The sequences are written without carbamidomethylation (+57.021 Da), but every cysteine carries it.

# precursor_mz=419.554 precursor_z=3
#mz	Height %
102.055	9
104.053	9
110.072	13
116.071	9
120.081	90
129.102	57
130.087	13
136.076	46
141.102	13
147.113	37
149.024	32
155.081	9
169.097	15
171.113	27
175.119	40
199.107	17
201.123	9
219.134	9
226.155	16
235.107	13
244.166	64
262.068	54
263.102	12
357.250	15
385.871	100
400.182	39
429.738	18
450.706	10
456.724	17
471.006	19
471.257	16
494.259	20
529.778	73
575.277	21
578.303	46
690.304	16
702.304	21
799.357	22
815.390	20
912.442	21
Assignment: TPAETREDLPK - very strong
Matched intensity: 47%
Bond coverage: 7 of 10
Protein: sulfate adenylyltransferase (ATS, D8LRL3)
Position in protein: 235-245
Protein's organism: Ectocarpus siliculosus
Identified fragments: y1 147.113 | y2 244.166 | y3 357.250 | y7 2+ 429.738 | y8 2+ 494.259 | y9 2+ 529.778 | y10 2+ 578.303 | y10 3+ 385.871 | b2 199.107 | b8 2+ 450.706 | y1-H2O 129.102 | y1-NH3 130.087 | y2-H2O 226.155 | a2 171.113 | immonium E 102.055

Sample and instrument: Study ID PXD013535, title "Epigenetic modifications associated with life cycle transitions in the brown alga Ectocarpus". Source species: Ectocarpus siliculosus. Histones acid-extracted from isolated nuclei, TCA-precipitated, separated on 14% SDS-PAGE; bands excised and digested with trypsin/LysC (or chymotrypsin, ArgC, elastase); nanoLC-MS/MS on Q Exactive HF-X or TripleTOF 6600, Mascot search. Conditions of this sample: strain: Ec32; material: histones from isolated nuclei; extract: acid-extracted histones, SDS-PAGE gel band, protease digest. Digestion was done with trypsin. Spectra were recorded on Q Exactive HF-X using HCD fragmentation.